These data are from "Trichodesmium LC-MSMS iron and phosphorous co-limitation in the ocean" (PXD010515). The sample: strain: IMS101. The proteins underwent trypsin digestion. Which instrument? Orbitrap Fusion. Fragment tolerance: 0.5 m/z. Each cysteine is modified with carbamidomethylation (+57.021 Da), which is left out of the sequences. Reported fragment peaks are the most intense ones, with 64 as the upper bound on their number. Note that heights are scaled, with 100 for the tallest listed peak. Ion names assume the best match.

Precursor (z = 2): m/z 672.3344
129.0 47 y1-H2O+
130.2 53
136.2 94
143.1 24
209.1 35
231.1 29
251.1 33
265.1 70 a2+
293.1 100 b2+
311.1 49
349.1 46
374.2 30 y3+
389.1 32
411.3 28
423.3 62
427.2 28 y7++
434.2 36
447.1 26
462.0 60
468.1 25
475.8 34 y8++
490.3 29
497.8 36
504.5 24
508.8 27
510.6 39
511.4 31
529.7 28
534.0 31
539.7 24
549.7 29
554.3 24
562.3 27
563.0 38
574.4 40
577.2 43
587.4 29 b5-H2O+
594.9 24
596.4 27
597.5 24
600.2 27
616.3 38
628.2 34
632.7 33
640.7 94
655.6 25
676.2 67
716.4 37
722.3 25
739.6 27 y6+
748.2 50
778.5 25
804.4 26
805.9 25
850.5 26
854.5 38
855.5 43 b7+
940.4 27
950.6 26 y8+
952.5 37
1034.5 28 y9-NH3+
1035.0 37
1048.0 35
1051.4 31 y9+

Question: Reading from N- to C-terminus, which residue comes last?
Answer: Lysine, written K.

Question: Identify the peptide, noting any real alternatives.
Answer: YETPNHIDINK
Confidence: highly likely, 95%
Other possibilities: none found